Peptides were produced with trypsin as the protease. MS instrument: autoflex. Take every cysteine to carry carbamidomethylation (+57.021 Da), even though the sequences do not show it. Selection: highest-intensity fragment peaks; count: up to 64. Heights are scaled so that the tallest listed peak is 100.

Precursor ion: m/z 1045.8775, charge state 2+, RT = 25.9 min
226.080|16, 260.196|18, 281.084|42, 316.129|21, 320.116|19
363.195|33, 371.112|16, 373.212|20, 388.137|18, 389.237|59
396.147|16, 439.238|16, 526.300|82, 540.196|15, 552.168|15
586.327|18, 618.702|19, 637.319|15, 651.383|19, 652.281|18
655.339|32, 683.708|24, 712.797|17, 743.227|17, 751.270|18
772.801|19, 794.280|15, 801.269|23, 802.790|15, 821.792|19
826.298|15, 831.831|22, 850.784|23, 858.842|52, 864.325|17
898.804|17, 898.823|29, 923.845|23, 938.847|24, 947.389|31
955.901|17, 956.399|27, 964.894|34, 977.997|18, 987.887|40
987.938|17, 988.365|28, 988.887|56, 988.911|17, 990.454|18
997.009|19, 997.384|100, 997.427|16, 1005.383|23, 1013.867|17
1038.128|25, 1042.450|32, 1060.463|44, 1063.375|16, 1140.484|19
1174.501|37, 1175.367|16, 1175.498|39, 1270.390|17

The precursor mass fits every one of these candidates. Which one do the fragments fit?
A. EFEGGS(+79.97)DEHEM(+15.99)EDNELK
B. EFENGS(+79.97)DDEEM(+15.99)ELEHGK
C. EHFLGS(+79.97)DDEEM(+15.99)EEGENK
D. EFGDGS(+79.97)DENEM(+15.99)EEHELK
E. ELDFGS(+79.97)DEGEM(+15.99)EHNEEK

Answer: D
Totals of matched b and y ions: 2 for A, 0 for B, 1 for C, 8 for D and 0 for E.

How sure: 99%
Interpreted peaks: y2 +LK at 260.196; y3 +E at 389.237; y4 +H at 526.300; y5 +E at 655.339; y8 +EM(+15.99)E at 1060.463; y9 +N at 1174.501; y10++ +E at 652.281; y13++ +GS(+79.97)D at 821.792; y5-H2O at 637.319; y8-H2O at 1042.450; y13-H3PO4++ at 772.801; y15-H3PO4++ at 858.842; y15-H2O++ at 898.823; b3-H2O at 316.129; b14-H3PO4++ at 802.790; b16-H3PO4++ at 923.845; int. EEH at 396.147; y9 13C at 1175.498